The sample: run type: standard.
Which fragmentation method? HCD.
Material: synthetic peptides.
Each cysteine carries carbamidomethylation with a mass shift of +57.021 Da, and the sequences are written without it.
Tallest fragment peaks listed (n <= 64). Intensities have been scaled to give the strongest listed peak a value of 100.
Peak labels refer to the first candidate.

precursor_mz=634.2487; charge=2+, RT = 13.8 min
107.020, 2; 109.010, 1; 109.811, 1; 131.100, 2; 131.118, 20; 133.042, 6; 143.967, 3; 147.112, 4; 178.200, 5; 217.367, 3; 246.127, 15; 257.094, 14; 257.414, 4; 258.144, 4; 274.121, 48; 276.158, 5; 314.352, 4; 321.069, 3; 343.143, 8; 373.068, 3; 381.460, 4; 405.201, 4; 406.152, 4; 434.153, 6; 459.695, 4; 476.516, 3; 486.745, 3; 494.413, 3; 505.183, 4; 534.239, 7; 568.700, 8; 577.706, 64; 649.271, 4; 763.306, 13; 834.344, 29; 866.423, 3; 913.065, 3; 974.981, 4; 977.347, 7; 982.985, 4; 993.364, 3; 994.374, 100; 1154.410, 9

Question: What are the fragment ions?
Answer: 994.374 (y8), 577.706 (y9++), 274.121 (b2), 834.344 (y7), 246.127 (a2), 763.306 (y6), 1154.410 (y9), 568.700 (y9-H2O++), 977.347 (y8-NH3), 534.239 (y4), 133.042 (immonium C(cam)), 434.153 (b3), 276.158 (y2), 505.183 (b4), 649.271 (y5), 258.144 (y2-H2O), 147.112 (y1), 405.201 (y3), 406.152 (a3), 321.069 (internal CC)

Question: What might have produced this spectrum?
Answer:
- LCCANDEEEK: 0.99

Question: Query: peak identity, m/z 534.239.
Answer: The peak at m/z 534.239 belongs to y4, i.e. the last 4 residues (EEEK), charge 1+.

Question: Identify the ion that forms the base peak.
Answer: At m/z 994.374 the ion is y8, which denotes the last 8 residues (CANDEEEK), charge 1+.

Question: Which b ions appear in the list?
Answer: b2, b3 and b4.